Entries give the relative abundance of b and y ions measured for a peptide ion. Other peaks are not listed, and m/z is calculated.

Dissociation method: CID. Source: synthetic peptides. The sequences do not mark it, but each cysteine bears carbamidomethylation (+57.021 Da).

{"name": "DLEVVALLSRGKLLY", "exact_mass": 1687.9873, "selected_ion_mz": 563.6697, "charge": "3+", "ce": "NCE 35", "mzs": [182.0812,229.1183,295.1652,297.1865,358.1609,375.2371,408.2493,418.7531,457.2293,475.2951,531.8372,536.3442,556.2977,567.3557,577.3324,593.3657,616.8899,627.3348,641.3799,666.4241,730.9454,740.4189,749.4669,754.4639,787.4874,836.4988,853.5029,940.5350,949.5829,1096.6361], "intensities": [1.7,16.7,0.8,0.3,17.1,3.9,0.7,10.7,20.8,14.4,11.4,11.3,2.3,1.1,0.3,10.2,90.8,3.7,0.9,99.4,100.0,2.5,0.5,9.8,0.6,0.6,3.8,1.1,0.6,0.2], "annotation": ["y1","b2","y2","y5++","b3","y6++","y3","y7++","b4","y8++","y9++","y4","b5","y10++","b11++","y5","y11++","b6","b12++","y12++","y13++","b7","y6","b14++","y14++","y7","b8","b9","y8","b10"]}

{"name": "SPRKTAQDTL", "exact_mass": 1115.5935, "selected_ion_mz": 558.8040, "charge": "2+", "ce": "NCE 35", "mzs": [185.0921,233.1496,285.6715,321.1901,341.1932,348.1765,385.2194,442.7329,466.7616,469.2881,476.2351,493.2567,515.2880,547.2722,570.3358,641.3729,769.4315,776.4149,884.4584,932.5160,985.5061], "intensities": [2.1,12.1,0.5,1.9,6.5,2.6,9.3,100.0,19.9,12.0,27.5,40.5,3.0,4.2,6.8,14.2,30.1,4.4,17.5,0.9,1.8], "annotation": ["b2","y2","b5++","b6++","b3","y3","b7++","b8++","y8++","b4","y4","b9++","y9++","y5","b5","b6","b7","y7","b8","y8","b9"]}

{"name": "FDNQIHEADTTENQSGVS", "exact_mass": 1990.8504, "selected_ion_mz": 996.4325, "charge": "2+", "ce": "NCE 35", "mzs": [349.1718,377.1456,477.2303,505.2041,586.2543,591.2733,618.2882,636.7782,687.7921,701.2995,720.3159,744.3340,755.3471,758.3210,808.3633,821.3635,822.3502,865.3848,865.8663,884.3897,894.3770,922.4113,943.9112,955.4268,1037.4382,1070.4537,1108.4753,1171.5015,1237.5178,1272.5491,1374.5768,1401.5917,1487.6609,1515.6346,1615.7195,1643.6932,1729.7623,1730.7252,1787.7467,1844.7893], "intensities": [1.1,1.0,2.0,1.7,0.1,5.9,3.4,0.2,0.1,0.7,3.3,0.5,5.2,3.4,3.7,7.2,19.1,2.0,19.2,10.6,20.3,11.2,100.0,17.5,2.4,17.6,2.6,15.4,3.1,8.2,8.6,22.5,2.5,9.1,0.6,9.6,0.1,0.7,0.3,0.1], "annotation": ["y4","b3","y5","b4","b10++","y6","b5","b11++","y13++","b12++","y7","y14++","b6","b13++","y15++","y8","b14++","y16++","b15++","b7","b16++","y9","b17++","b8","y10","b9","y11","b10","y12","b11","y13","b12","y14","b13","y15","b14","y16","b15","b16","y17"]}

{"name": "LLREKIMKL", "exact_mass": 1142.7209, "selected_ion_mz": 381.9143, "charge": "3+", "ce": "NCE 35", "mzs": [132.1019,192.1419,196.1223,227.1754,252.6644,256.6632,260.1969,316.7118,320.7107,377.2527,383.2765,391.2374,442.7729,459.2837,504.3214,506.8204,512.3191,515.8257,632.4164,640.4141,753.4981,761.4590,884.5386], "intensities": [4.9,0.4,0.1,4.5,8.6,0.4,7.2,4.5,9.0,4.6,0.4,10.9,2.6,11.0,9.0,55.3,3.3,100.0,0.6,11.1,2.2,0.1,3.8], "annotation": ["y1","b3++","y3++","b2","y4++","b4++","y2","y5++","b5++","b6++","b3","y3","b7++","y7++","y4","b8++","b4","y8++","y5","b5","b6","y6","b7"]}

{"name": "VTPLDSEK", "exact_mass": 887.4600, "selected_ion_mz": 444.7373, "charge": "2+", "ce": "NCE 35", "mzs": [147.1128,201.1234,276.1554,296.1529,298.1761,344.6792,363.1874,395.2031,411.2602,478.2144,526.2871,591.2985,613.3192,688.3512,742.3618,789.3989], "intensities": [0.1,30.0,0.1,0.1,0.2,79.5,0.9,1.3,0.4,0.7,0.5,0.4,0.1,100.0,0.2,0.7], "annotation": ["y1","b2","y2","y5++","b3","y6++","y3","y7++","b4","y4","b5","y5","b6","y6","b7","y7"]}